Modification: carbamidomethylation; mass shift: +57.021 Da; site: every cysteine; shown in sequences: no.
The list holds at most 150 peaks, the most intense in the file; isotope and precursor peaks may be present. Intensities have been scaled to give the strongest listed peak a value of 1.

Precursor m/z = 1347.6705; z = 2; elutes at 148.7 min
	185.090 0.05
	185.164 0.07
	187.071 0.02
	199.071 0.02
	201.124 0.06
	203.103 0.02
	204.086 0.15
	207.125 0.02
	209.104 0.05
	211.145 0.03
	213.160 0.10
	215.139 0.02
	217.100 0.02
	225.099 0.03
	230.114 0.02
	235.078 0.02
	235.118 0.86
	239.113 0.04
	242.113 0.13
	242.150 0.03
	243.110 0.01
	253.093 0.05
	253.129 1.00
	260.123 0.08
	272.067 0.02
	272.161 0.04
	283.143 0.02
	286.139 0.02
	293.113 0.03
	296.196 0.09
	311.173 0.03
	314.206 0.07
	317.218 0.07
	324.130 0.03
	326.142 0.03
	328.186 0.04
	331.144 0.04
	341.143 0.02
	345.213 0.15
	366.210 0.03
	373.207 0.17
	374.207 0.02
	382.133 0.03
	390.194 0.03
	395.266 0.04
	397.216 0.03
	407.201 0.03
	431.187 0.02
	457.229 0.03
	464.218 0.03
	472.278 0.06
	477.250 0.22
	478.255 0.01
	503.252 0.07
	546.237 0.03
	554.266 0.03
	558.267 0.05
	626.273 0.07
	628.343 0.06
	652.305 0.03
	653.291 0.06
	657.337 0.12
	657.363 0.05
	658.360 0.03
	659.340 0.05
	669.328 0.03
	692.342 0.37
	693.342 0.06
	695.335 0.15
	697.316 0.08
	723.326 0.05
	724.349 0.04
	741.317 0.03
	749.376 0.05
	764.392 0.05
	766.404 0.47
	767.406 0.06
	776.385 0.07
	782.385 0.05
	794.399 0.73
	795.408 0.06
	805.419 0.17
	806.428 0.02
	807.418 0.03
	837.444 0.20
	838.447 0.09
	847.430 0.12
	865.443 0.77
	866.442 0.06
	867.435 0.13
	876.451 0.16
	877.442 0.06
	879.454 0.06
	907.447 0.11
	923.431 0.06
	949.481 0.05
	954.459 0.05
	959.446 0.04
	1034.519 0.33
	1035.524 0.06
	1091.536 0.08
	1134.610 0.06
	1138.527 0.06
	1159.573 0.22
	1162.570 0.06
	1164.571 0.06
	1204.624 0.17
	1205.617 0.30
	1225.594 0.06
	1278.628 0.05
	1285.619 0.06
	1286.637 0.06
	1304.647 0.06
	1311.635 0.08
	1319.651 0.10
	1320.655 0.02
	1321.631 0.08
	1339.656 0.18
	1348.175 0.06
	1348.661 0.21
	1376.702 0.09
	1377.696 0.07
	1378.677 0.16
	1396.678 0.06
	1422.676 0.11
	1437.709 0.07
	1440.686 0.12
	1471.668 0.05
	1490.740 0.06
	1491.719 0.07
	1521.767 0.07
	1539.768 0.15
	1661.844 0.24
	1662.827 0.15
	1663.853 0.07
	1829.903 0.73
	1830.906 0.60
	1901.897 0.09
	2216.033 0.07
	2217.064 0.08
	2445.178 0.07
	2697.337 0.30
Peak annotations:
y3: 317.218
y4: 477.250
y6: 692.342
y7: 805.419
y8: 876.451
y10: 1034.519
y12: 1204.624
y13: 1319.651
y14: 1376.702
y19: 1829.903
b2: 213.160
b3: 314.206
b6: 657.337
b7: 794.399
b8: 865.443
b10: 1091.536
b15: 1490.740
b3-18: 296.196
b4-18: 395.266
b7-18: 776.385
b8-18: 847.430
a2: 185.164
a7: 766.404
a8: 837.444
SAA internal: 230.114
ALS internal: 272.161
IGD internal: 286.139
DHA internal: 324.130
CGI internal: 331.144
PEGG internal: 341.143
EDH internal: 382.133
y4 M+1: 478.255
y6 M+1: 693.342
a7 M+1: 767.406
b7 M+1: 795.408
y7 M+1: 806.428
a8 M+1: 838.447
b8 M+1: 866.442
y10 M+1: 1035.524
y13 M+1: 1320.655
y14 M+1: 1377.696
y19 M+1: 1830.906
ID: VLTVEDHAPEGGIGDAVSAALSQCGIK
Posterior probability: 0.99
Modified residues: only the fixed ones; Molecular formula: C114H188N32O41S; Calculated monoisotopic mass: 2693.3330 Da; Bond coverage: 15 of 26

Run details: This one is from Schistosoma mansoni. Digestion was done with trypsin.